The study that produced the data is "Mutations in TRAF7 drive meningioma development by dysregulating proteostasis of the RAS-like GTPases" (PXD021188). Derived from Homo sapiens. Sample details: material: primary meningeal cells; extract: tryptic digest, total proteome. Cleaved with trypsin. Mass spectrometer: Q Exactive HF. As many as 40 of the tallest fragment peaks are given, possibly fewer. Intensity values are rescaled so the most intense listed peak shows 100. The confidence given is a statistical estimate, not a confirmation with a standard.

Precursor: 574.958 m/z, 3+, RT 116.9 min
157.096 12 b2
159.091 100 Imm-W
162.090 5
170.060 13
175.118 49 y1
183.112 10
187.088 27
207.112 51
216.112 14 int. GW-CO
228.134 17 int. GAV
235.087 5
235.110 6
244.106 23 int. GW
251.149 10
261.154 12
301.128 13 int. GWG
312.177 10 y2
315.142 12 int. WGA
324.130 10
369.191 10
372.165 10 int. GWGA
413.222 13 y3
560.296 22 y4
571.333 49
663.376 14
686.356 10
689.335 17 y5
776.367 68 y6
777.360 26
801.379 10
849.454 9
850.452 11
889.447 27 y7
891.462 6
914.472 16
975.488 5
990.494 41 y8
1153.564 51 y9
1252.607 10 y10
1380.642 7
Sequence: VGWGAVYTLSEFTHR (0.99)
Theoretical neutral mass: 1721.8526 Da
Intensity explained: 61%
From protein: Protein N-terminal glutamine amidohydrolase (NTAQ1, Q96HA8)
Protein's organism: Homo sapiens
Measured neutral mass: 1721.852 Da